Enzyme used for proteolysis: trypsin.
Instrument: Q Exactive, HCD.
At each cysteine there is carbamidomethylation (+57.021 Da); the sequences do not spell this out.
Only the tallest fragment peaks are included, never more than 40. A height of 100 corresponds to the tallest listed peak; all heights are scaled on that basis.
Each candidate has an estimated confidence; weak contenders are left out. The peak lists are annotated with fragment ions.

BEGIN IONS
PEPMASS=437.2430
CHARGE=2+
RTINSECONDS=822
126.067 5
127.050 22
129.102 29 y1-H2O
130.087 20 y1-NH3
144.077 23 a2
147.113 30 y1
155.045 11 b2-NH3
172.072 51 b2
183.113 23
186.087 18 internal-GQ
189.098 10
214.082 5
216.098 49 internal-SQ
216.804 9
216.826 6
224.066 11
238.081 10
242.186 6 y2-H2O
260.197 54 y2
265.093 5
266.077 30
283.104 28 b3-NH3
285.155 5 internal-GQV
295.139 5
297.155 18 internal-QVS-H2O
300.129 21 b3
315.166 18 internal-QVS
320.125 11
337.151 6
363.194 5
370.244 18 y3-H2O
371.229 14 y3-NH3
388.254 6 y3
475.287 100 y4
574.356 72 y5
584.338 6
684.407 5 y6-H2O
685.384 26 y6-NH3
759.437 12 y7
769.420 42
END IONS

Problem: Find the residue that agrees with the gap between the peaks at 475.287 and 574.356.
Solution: Gap of 99.069 observed, consistent with residue mass 99.068 for valine (V).

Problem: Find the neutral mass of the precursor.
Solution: 872.471 Da [(m/z − 1.00728) × 2].

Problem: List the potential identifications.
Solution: NGQVSQLK, 99%

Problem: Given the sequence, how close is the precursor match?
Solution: Calc. m/z 437.2431, error -0.2 ppm.

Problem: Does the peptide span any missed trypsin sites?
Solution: It has none.

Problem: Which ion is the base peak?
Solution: Ion: y4. m/z: 475.287. Corresponds to the last 4 residues (SQLK), charge 1+.

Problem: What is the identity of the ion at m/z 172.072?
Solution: m/z 172.072 = b2; the first 2 residues (NG), charge 1+.